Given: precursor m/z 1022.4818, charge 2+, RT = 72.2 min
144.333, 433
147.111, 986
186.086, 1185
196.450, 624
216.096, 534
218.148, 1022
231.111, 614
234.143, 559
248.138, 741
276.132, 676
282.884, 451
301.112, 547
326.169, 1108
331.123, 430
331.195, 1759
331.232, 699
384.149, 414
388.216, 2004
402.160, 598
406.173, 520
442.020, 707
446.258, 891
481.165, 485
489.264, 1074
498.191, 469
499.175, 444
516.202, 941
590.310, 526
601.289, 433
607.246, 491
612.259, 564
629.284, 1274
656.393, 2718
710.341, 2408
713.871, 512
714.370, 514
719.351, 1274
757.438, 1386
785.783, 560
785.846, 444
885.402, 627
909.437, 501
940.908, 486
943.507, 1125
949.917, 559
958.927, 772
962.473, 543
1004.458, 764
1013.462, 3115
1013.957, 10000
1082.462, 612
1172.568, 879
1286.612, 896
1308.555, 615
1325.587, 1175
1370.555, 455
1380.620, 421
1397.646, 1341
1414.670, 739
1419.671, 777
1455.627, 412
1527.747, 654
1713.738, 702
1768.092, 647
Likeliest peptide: QFFSDWRDKDETTGPSK
Estimated confidence: 0.90
Chemical formula: C90H130N24O31
Precursor mass error: +7.7 ppm
Matched intensity: 50%
Backbone bonds with an ion: 10 of 16
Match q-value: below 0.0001
Protein's organism: Sparus aurata
Observed mass: 2042.949 Da
Residues the ladder does not order: Q1-F2, F3-D5, W6-D8, K9-D10
What each peak is:
  1013.957 p-NH3²⁺
  1013.462 p-H2O²⁺
  710.341 y12²⁺
  388.216 y4
  331.195 y3
  719.351 y7
  1325.587 b10
  489.264 y5
  147.111 y1
  1419.671 y12
  248.138 a2
  1713.738 b14
  276.132 b2
  1308.555 b10-NH3
  1082.462 b8
  949.917 y16-NH3²⁺
  234.143 y2
  962.473 y9
  590.310 y6
  406.173 b3-NH3
  607.246 b5-H2O
  940.908 b16-NH3²⁺
Apparently also in the isolation window: NADTNIQNNDGETPLDIAK (2+), giving b2 186.086, y2 218.148, b3 301.112, y3 331.232, b4 402.160, y4 446.258, b5 516.202, b6 629.284, y6 656.393, y7 757.438, y9 943.507, y11 1172.568, y12 1286.612, y13 1414.670, y14 1527.747

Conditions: The sample analysed here came from Sparus aurata. Conditions of this sample: material: skin mucus; treatment: hypoxia. Proteolysis was carried out with trypsin. MS instrument: Q Exactive.